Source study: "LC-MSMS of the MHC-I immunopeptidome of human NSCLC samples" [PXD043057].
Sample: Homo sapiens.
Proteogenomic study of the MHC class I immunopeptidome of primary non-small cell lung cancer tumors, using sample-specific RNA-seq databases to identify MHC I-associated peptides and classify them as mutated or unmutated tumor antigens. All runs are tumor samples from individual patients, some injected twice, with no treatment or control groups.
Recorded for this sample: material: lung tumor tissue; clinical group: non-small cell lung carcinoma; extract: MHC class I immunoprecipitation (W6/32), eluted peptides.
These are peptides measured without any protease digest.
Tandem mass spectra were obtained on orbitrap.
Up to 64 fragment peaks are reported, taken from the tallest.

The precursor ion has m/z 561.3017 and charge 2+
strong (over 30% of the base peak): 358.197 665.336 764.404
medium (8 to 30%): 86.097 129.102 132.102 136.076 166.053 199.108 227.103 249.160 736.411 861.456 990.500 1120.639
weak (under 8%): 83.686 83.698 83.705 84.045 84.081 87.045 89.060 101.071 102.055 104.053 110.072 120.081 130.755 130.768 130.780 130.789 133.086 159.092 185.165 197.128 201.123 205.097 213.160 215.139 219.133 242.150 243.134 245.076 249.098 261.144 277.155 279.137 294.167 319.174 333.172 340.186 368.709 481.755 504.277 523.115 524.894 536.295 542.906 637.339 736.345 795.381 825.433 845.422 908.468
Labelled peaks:
132.102: y1 +L
261.144: y2 +E
358.197: y3 +P
294.167: b2 +HR
536.295: b4 +IE
665.336: b5 +E
333.172: b5++
764.404: b6 +V
861.456: b7 +P
990.500: b8 +E
243.134: y2-H2O
340.186: y3-H2O
637.339: a5
736.411: a6
197.128: VP internal
199.108: PE-CO internal
227.103: PE internal
84.045: immonium E-H2O
86.097: immonium L/I
102.055: immonium E
110.072: immonium H
Best match: HRIEEVPEL (firm)
Elemental formula: C49H80N14O16
Calculated mass: 1120.5877 Da
Mass error: +1.0 ppm
Intensity explained: 64%
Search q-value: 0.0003
Source protein: Large ribosomal subunit protein uL4 (RPL4, P36578)
Protein's organism: Homo sapiens
Measured neutral mass: 1120.589 Da
Order not fixed by the main ion series: H1-R2, I3-E4